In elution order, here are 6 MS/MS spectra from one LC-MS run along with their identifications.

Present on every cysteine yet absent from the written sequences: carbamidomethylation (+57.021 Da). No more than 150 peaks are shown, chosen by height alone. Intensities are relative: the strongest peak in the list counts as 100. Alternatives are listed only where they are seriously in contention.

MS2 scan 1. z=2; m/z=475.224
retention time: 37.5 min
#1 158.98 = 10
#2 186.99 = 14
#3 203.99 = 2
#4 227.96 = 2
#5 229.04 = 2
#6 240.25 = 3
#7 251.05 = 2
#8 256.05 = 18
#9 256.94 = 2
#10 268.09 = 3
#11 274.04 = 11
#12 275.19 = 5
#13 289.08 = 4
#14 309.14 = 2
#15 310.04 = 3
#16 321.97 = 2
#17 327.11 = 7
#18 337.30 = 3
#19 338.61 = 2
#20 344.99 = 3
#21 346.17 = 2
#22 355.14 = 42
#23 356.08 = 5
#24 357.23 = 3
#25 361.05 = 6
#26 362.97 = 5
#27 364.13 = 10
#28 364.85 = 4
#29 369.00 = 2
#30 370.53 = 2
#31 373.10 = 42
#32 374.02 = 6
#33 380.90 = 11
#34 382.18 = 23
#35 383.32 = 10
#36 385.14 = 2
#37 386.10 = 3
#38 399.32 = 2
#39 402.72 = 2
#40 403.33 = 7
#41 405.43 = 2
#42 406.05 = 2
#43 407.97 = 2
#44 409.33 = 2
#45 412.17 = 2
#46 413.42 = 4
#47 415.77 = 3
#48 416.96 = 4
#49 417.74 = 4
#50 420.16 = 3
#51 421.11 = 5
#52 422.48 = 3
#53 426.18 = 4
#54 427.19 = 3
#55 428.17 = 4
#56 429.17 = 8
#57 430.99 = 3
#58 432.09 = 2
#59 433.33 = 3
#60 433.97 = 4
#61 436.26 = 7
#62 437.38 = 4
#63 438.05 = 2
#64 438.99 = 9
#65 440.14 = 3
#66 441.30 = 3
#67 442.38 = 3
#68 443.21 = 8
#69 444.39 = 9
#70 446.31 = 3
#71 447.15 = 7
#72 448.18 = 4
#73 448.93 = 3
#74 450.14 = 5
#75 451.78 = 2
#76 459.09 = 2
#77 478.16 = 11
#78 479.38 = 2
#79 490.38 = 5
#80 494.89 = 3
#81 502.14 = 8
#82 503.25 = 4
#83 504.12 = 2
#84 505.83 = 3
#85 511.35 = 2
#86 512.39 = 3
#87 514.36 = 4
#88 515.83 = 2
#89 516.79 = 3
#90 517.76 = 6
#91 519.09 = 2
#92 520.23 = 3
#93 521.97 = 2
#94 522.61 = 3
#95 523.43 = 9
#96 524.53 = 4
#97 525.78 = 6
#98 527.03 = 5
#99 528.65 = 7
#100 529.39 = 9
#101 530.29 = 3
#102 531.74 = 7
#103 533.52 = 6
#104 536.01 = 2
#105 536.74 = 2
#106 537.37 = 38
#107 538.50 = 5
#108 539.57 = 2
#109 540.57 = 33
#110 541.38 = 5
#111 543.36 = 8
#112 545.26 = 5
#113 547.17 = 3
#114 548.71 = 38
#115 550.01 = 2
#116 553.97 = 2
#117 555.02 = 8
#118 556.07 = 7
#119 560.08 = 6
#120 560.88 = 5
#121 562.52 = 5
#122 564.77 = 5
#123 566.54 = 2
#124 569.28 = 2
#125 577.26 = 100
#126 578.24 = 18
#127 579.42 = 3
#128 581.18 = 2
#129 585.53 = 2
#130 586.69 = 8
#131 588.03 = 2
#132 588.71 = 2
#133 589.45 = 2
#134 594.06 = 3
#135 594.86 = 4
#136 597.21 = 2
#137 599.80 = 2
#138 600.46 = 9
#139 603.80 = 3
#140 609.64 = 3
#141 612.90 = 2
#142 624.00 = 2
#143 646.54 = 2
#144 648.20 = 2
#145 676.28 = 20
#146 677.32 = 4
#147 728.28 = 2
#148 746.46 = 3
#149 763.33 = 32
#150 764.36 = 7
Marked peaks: 203.99 -> y2 +KG | 364.13 -> y3 +C | 478.16 -> y4 +N | 577.26 -> y5 +V | 676.28 -> y6 +V | 763.33 -> y7 +S | 382.18 -> y7^2 | 186.99 -> b2 +DA | 274.04 -> b3 +S | 373.10 -> b4 +V | 256.05 -> b3-H2O | 355.14 -> b4-H2O | 158.98 -> a2 | 356.08 -> b4-H2O+i | 374.02 -> b4+i | 578.24 -> y5+i | 677.32 -> y6+i | 764.36 -> y7+i
Call: DASVVNCKG
Confidence: high
Protein's organism: Schizosaccharomyces pombe
Stretches of unproven order: D1-A2, K8-G9

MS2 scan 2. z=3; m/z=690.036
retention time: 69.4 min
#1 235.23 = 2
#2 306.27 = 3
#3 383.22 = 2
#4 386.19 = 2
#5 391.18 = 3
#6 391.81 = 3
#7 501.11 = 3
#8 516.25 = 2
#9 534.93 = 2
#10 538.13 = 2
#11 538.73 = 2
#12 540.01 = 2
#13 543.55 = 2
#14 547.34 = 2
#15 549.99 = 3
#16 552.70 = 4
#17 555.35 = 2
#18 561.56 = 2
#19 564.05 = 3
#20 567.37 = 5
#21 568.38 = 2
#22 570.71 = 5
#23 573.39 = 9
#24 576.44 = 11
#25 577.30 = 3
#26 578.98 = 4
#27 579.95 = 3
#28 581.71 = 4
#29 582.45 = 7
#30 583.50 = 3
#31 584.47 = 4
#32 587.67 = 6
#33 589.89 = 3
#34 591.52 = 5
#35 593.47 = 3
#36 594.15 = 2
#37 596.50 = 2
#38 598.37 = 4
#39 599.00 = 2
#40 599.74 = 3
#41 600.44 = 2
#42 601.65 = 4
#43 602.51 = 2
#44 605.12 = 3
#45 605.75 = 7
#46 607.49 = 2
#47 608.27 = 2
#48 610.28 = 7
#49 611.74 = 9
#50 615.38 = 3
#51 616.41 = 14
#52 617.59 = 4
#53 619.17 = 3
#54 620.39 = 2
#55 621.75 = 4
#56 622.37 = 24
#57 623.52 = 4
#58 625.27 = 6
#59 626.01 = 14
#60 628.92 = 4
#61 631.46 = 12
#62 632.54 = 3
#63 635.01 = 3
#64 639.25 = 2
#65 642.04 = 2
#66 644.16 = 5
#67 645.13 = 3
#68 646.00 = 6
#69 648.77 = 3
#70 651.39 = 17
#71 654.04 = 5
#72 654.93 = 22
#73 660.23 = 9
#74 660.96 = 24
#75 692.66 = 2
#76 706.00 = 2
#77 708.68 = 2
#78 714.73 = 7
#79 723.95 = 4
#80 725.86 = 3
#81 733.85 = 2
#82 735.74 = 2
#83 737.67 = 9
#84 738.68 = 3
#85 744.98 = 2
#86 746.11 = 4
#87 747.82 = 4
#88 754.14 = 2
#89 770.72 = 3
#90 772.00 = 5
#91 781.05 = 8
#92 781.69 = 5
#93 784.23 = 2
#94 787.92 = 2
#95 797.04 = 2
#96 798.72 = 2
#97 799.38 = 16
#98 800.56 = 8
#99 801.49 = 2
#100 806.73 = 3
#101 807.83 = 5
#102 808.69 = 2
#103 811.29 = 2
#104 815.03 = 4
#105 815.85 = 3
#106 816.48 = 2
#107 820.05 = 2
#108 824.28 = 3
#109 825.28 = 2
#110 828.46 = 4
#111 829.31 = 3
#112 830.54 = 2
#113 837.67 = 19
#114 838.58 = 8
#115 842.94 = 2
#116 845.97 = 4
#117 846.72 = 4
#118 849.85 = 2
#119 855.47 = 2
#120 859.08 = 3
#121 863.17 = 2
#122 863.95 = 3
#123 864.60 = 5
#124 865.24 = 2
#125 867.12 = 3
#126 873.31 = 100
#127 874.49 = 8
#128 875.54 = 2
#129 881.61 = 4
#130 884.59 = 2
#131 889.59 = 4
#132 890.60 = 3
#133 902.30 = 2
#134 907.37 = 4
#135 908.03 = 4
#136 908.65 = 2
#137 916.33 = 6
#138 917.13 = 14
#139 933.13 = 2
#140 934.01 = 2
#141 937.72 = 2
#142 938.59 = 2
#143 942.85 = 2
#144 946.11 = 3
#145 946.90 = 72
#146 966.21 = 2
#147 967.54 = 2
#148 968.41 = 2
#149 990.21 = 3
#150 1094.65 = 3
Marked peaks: 799.38 -> b7 | 737.67 -> b14^2 | 781.05 -> b15^2 +S | 837.67 -> b16^2 +L | 873.31 -> b17^2 +A | 946.90 -> b18^2 +F | 631.46 -> b18^3 | 800.56 -> b7+i
Call: DTQRLGQPAHKAGLSLAFSA
Confidence: high
Protein's organism: Schizosaccharomyces pombe
Stretches of unproven order: D1-Q7, P8-L14, S19-A20

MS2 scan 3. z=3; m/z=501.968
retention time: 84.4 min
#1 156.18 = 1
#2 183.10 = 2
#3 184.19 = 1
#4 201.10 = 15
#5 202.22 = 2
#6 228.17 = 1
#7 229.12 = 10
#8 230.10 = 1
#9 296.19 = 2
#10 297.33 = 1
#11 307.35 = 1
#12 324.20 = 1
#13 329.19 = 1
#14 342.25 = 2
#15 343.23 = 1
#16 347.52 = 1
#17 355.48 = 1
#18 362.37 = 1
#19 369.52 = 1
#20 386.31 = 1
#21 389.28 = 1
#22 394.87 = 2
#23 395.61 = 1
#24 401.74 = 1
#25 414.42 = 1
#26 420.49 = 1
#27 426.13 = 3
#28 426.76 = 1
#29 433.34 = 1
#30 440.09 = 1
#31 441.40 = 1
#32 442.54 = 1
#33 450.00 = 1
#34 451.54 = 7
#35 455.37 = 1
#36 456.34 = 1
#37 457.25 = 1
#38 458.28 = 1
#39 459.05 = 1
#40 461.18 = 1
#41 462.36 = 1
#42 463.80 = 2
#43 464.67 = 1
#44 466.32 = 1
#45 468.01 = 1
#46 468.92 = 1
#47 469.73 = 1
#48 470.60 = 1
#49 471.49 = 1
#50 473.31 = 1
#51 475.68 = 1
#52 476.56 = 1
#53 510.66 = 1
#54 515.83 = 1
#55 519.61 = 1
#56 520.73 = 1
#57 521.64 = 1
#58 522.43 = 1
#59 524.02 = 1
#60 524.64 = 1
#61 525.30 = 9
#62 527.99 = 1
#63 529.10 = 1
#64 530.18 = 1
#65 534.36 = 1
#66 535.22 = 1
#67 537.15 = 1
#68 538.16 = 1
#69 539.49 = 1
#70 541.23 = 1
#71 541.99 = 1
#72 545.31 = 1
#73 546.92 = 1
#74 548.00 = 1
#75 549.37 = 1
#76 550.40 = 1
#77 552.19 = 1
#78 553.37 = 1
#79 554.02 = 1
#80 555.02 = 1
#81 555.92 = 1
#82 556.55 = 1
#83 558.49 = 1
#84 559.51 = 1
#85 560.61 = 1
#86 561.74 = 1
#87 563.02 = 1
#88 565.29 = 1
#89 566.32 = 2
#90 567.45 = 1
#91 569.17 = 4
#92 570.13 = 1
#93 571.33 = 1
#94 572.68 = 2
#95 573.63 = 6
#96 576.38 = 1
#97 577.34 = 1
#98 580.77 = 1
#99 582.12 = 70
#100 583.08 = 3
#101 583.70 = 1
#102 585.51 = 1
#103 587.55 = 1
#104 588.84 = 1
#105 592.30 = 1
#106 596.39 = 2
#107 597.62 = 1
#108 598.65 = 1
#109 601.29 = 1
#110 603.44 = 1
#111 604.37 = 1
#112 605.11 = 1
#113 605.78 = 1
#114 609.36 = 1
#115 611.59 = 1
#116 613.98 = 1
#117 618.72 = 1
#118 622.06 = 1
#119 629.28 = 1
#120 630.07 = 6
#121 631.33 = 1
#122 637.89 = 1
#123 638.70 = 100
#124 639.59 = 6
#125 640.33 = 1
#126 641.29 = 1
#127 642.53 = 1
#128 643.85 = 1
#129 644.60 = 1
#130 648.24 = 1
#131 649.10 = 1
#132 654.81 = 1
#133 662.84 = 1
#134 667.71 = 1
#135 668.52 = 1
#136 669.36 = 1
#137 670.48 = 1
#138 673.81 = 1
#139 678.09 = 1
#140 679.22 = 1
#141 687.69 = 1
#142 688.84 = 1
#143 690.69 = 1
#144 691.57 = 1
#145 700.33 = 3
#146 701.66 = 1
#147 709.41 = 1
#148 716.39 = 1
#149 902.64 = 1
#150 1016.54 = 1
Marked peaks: 394.87 -> y7^2 | 525.30 -> y9^2 +FL | 582.12 -> y10^2 +N | 638.70 -> y11^2 +I | 426.13 -> y11^3 | 463.80 -> y12^3 +L | 229.12 -> b2 +DL | 342.25 -> b3 +I | 201.10 -> a2
Call: DLINFLNAKLSKK
Confidence: fairly high
Protein's organism: Schizosaccharomyces pombe
Stretches of unproven order: F5-L6, N7-K13

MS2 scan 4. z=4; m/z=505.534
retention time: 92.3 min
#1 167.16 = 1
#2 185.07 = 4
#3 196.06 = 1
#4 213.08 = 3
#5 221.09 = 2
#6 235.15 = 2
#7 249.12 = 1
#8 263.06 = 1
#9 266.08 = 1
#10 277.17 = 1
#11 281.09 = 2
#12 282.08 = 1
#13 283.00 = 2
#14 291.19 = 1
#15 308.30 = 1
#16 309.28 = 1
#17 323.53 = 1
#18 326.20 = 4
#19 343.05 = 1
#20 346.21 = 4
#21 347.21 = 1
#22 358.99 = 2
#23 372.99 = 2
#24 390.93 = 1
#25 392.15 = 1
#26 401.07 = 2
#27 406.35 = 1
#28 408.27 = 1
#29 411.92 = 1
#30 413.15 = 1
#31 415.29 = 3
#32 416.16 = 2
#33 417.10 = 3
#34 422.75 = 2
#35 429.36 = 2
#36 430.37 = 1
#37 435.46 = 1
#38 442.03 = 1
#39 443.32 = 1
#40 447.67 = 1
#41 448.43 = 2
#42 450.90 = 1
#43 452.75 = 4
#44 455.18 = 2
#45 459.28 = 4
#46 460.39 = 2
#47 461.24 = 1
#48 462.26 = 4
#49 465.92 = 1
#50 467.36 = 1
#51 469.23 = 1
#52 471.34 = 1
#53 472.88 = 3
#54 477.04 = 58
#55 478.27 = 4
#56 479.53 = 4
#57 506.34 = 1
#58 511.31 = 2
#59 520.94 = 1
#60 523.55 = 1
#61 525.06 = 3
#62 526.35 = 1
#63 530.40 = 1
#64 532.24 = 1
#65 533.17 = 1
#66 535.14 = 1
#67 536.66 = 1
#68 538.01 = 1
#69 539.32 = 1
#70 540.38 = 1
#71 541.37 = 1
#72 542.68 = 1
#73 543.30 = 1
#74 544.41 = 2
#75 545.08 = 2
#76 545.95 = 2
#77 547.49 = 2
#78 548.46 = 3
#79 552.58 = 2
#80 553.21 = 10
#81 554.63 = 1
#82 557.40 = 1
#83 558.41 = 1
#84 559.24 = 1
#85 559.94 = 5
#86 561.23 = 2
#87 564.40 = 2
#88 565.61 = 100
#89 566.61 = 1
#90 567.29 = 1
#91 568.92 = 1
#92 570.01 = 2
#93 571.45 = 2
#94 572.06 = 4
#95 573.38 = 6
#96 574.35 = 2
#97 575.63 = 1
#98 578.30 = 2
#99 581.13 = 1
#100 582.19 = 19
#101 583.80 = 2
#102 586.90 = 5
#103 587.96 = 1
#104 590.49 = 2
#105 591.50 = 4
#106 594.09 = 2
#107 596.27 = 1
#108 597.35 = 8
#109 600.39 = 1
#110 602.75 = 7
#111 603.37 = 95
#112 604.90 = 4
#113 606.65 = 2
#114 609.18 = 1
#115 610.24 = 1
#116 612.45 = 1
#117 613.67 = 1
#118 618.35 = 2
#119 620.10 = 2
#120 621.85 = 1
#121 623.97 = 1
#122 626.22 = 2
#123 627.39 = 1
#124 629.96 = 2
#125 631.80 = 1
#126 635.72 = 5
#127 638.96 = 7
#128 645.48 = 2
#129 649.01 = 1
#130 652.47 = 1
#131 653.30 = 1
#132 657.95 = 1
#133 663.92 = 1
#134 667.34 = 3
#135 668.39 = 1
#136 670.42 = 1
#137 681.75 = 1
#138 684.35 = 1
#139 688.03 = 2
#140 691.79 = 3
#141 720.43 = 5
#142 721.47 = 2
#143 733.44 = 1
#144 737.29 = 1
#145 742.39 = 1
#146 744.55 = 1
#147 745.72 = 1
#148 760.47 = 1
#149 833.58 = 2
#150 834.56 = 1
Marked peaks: 346.21 -> y3 +NRG | 459.28 -> y4 +L | 573.38 -> y5 +N | 720.43 -> y6 +F | 833.58 -> y7 +I | 582.19 -> y10^2 +NSK | 565.61 -> y14^3 | 603.37 -> y15^3 +L | 213.08 -> b2 +DP | 326.20 -> b3 +L | 185.07 -> a2 | 460.39 -> y4+i | 574.35 -> y5+i | 721.47 -> y6+i | 834.56 -> y7+i
Call: DPLYRVLNSKIFNLNRG
Confidence: high
Protein's organism: Schizosaccharomyces pombe
Stretches of unproven order: D1-P2, Y4-L7, N8-K10, N15-G17

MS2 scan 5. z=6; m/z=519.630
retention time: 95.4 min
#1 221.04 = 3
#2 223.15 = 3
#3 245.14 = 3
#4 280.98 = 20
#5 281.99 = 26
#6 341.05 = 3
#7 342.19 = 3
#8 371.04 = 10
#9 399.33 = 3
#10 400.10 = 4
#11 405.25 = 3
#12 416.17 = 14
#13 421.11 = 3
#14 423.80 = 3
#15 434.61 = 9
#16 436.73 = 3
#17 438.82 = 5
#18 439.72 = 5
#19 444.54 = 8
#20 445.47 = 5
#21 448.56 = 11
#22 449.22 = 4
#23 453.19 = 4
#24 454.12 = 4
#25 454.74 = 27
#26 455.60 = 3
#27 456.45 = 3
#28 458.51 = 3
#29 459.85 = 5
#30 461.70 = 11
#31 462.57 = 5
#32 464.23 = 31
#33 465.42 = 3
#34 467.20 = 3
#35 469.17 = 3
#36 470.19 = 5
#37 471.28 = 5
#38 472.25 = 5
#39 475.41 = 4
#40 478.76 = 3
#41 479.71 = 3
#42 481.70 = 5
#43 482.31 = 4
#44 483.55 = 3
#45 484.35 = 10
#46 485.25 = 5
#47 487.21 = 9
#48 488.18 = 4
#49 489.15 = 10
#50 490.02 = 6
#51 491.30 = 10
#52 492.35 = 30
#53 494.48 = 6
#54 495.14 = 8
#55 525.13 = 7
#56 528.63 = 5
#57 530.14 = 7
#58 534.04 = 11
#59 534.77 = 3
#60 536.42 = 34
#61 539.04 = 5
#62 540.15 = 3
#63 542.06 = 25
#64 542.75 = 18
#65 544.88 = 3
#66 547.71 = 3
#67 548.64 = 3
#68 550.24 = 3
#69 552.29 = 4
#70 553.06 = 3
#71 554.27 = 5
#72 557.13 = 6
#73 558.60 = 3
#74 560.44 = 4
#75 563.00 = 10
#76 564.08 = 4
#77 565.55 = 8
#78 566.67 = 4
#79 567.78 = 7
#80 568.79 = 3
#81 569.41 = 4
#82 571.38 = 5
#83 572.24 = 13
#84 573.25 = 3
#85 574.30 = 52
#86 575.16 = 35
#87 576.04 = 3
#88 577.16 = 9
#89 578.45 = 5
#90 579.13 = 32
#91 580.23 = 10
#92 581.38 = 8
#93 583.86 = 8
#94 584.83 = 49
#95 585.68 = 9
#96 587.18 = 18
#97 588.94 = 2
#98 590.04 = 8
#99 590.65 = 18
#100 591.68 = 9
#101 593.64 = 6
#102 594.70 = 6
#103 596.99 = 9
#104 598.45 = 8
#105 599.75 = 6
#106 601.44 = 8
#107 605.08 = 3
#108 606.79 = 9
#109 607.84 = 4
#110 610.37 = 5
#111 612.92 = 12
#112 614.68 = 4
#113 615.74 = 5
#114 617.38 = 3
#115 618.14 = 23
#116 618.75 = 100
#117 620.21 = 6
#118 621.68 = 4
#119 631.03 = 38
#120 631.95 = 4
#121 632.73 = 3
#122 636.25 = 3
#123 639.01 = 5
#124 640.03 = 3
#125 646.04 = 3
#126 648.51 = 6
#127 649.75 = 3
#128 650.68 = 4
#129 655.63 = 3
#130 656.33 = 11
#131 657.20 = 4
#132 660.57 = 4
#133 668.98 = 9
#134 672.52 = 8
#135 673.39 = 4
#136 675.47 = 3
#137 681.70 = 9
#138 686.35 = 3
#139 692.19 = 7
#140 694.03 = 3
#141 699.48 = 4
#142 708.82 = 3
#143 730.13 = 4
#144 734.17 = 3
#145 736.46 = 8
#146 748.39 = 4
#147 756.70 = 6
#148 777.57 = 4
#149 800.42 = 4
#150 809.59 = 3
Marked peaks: 223.15 -> y2 +GF | 584.83 -> y15^3 | 618.75 -> y16^3 +T | 656.33 -> y17^3 +L | 574.30 -> b9^2 | 631.03 -> b10^2 +L
Call: DQRIKVMEFLTQQLGLQKKNIKIHGF
Confidence: fairly high
Protein's organism: Schizosaccharomyces pombe
Stretches of unproven order: D1-F9, Q12-H24, G25-F26

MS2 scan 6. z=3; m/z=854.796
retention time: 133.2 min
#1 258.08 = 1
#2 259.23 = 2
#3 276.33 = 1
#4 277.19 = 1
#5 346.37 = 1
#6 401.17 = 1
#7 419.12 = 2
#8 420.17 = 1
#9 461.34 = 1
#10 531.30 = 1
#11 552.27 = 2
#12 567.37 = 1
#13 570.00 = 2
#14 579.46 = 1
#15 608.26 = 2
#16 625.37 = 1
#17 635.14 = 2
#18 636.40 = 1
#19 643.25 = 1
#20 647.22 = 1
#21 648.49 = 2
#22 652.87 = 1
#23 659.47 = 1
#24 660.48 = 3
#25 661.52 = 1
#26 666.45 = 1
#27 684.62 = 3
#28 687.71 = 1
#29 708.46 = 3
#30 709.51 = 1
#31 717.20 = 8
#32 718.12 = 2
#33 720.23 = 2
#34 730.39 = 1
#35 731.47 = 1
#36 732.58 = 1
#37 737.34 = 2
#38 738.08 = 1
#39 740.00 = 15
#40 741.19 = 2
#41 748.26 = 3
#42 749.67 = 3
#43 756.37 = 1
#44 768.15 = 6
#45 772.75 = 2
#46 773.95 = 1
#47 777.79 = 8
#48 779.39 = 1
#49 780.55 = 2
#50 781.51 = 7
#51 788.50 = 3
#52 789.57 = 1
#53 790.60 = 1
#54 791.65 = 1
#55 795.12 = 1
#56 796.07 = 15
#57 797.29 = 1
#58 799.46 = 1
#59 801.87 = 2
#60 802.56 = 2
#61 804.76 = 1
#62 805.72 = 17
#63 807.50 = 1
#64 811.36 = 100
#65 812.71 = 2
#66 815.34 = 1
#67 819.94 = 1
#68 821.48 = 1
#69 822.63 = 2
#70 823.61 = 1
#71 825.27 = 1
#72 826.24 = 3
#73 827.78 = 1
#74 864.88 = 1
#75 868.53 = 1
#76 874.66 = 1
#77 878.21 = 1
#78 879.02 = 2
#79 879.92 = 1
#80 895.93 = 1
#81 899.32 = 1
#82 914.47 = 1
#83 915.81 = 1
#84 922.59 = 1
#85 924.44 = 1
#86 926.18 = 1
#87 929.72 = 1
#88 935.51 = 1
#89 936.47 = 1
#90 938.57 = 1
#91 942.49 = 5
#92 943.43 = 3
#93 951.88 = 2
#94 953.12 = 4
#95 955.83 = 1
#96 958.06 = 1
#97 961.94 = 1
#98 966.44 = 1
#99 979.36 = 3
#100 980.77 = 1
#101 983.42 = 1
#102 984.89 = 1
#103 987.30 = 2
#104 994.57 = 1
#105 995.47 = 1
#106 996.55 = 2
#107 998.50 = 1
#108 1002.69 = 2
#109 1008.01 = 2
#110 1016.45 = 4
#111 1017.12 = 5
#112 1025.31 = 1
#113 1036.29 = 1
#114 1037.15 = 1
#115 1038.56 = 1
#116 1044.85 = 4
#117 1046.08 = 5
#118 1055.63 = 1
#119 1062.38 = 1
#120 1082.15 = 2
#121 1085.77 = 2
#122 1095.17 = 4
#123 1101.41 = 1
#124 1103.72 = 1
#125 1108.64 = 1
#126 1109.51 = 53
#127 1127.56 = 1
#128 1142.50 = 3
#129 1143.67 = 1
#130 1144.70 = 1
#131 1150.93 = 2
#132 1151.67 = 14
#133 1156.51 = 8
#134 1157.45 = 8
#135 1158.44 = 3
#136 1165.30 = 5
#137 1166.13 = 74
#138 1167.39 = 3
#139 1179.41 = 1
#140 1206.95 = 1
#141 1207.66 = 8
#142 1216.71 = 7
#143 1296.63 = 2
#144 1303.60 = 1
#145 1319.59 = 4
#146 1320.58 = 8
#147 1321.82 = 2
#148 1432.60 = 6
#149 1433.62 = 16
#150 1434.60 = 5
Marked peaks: 684.62 -> b13^2 | 805.72 -> b15^2 +IE | 879.02 -> b16^2 +F | 1016.45 -> b18^2 +FQ | 1109.51 -> b20^2 +GK | 740.00 -> b20^3 | 811.36 -> b22^3 +LT | 788.50 -> y7-H2O | 1157.45 -> b21-NH3^2 | 789.57 -> y7-H2O+i
Call: DKPLSIDVAVEEAIEFFQGKLTI
Confidence: high
Protein's organism: Schizosaccharomyces pombe
Stretches of unproven order: D1-A13, I14-E15, F17-Q18, G19-K20, L21-T22

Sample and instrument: The specimen is from Schizosaccharomyces pombe OY26. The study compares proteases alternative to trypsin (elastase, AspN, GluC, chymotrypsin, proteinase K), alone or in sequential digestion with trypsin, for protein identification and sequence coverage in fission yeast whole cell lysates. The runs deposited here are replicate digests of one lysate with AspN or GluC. The enzyme used for digestion was Asp-N. The instrument was LTQ Orbitrap Elite, and the fragmentation method was CID. Fragment tolerance: 0.5 m/z.